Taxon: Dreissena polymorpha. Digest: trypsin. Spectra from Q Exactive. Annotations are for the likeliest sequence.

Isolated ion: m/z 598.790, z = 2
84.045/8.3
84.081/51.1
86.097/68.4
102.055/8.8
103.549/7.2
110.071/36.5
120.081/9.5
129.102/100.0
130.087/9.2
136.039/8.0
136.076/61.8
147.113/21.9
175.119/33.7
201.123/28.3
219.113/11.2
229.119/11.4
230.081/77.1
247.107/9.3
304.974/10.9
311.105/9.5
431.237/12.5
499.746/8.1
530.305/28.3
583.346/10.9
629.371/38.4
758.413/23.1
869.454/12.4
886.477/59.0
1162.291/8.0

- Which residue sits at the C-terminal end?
  Arginine (R)

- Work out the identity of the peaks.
  84.045 immonium E-H2O
102.055 immonium E
136.076 immonium Y
175.119 y1
247.107 b2-CH4SO
311.105 b2
431.237 y3
530.305 y4
629.371 y5
758.413 y6
869.454 y7-NH3
886.477 y7

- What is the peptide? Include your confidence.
  * YM[+15.9949]QEVVQQR: near certain

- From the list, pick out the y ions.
  y1, y3, y4, y5, y6 and y7.

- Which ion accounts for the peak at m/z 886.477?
  It is y7 at m/z 886.477: the last 7 residues (QEVVQQR), charge 1+.

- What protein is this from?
  Uncharacterized protein (DPMN_176534, A0A9D4E731), residues 404 to 412.